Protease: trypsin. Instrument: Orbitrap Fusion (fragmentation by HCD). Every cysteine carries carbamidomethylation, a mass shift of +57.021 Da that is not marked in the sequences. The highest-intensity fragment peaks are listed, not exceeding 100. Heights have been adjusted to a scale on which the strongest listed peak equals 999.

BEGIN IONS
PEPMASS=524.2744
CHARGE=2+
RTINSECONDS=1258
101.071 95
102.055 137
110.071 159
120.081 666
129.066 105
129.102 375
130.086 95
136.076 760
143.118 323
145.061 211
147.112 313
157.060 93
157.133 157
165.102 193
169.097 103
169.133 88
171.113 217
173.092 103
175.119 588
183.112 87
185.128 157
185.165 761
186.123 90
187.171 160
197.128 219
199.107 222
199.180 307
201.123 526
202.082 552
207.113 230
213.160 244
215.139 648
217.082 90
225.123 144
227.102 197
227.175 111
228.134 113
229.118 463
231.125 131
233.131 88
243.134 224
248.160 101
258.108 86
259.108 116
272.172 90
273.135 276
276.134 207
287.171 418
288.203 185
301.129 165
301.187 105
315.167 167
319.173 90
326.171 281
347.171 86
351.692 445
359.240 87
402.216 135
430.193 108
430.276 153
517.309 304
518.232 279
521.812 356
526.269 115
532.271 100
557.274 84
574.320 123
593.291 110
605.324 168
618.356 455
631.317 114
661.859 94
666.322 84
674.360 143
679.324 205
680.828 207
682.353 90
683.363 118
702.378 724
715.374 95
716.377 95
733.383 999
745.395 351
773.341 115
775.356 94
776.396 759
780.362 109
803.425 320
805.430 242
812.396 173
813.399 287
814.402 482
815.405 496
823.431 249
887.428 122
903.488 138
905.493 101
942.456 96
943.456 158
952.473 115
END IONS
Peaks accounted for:
ion	m/z
y1 +R	175.119
y2 +L	288.203
y3 +A	359.240
y4 +A	430.276
y5 +S	517.309
y6 +T	618.356
y7 +D	733.383
y9 +GL	903.488
b2 +SG	145.061
b3 +G	202.082
b4 +L	315.167
b5 +D	430.193
y7-H2O	715.374
a4	287.171
Best candidate: SGGLDTSAALR (prob. 99%)
Theoretical neutral mass: 1046.5356 Da | Mass error: -1.3 ppm | Matched intensity: 19% | Backbone bonds with an ion: 9 of 10 | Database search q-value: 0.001 | Termini: one end was not made by the enzyme | Order not fixed by the main ion series: S1-G2